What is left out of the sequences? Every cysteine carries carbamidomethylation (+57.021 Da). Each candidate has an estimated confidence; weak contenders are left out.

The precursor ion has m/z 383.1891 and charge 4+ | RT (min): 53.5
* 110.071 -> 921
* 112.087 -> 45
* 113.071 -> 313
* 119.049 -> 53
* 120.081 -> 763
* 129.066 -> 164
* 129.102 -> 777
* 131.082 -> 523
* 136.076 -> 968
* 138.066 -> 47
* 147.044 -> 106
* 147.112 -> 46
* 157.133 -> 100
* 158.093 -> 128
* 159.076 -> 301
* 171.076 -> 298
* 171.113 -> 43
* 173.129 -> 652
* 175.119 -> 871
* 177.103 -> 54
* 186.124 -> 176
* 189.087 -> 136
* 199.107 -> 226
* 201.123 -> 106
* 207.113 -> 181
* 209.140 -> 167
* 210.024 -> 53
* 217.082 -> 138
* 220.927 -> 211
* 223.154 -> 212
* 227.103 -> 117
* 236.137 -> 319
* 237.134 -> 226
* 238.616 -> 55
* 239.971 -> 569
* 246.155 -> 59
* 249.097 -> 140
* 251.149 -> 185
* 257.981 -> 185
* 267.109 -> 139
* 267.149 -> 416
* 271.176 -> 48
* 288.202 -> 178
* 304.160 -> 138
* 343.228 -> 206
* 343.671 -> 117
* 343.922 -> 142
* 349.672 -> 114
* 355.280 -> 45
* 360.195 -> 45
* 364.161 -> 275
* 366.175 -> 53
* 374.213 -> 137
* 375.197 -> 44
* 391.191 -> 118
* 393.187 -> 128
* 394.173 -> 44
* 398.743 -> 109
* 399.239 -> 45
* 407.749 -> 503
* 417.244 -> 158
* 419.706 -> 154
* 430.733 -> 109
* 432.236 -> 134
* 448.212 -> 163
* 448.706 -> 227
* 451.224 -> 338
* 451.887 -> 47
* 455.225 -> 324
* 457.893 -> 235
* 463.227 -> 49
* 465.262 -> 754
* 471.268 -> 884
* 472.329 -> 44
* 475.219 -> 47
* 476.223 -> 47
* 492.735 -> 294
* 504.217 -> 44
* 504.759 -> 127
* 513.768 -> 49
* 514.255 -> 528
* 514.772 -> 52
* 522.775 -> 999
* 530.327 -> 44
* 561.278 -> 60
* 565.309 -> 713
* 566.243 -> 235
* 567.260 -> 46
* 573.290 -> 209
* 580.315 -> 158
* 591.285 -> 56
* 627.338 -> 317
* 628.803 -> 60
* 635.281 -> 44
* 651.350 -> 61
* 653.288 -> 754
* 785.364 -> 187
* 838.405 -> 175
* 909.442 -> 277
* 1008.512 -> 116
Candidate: GTPEHVAGKSDFER (prob. 99%)
Mods: none
Molecular formula: C65H100N20O23
Calculated mass: 1528.7270 Da
Error: +0.2 ppm
Bond coverage: 8 of 13
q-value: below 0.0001
Protein match: phosphoribosylglycinamide formyltransferase 1 (pvdF, Q9I184)
Location: 116-129
Order not fixed by the main ion series: G1-T2, P3-E4, G8-K9, S10-F12
Peak assignments:
  110.07 imm. H
  112.09 imm. R-NH3
  120.08 imm. F
  131.08 a2
  158.09 y1-NH3
  159.08 b2
  175.12 y1
  304.16 y2
  343.67 y12++++
  343.92 y12++++ isotope
  364.16 internal PEH
  366.18 b8-H2O++
  419.71 y7++
  455.23 y8++
  457.89 y12+++
  463.23 internal PEHV
  504.22 b5-H2O
  504.76 y9++
  573.29 y10++
  591.29 internal PEHVAG
  628.80 y11-H2O++
  635.28 y5-H2O
  653.29 y5
  838.41 y7
  909.44 y8
  1008.51 y9

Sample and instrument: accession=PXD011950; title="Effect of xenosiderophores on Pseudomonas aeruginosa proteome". Sample species: Pseudomonas aeruginosa PAO1. Sample conditions: strain: PAO1; material: cell lysate; medium: iron-starvation medium. The proteins underwent trypsin digestion. Data were collected on Q Exactive.